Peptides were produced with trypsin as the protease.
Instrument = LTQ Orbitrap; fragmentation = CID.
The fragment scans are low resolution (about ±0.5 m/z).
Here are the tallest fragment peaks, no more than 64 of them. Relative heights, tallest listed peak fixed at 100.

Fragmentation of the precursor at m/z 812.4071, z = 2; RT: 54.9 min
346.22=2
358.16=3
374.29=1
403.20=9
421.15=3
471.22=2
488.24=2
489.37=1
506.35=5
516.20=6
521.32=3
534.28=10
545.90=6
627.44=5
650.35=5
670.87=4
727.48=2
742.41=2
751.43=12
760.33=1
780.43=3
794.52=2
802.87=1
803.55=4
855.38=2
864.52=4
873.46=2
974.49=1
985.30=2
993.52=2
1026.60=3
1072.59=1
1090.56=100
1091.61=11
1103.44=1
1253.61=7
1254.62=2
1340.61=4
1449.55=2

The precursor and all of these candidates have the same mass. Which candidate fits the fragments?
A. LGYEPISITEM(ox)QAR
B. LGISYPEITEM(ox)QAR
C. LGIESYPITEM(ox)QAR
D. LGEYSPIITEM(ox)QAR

Option B, LGISYPEITEM(ox)QAR.

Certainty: secure
Peak labels:
- 374.29: y3
- 521.32: y4
- 650.35: y5
- 751.43: y6
- 864.52: y7
- 1090.56: y9
- 545.90: y9(2+)
- 1253.61: y10
- 627.44: y10(2+)
- 1340.61: y11
- 670.87: y11(2+)
- 727.48: y12(2+)
- 534.28: b5
- 873.46: b8
- 488.24: y8-H2O(2+)
- 1072.59: y9-H2O
- 516.20: b5-H2O
- 742.41: b7-H2O
- 506.35: a5
- 803.55: prec-H2O(2+)
- 1091.61: y9 13C
- 1254.62: y10 13C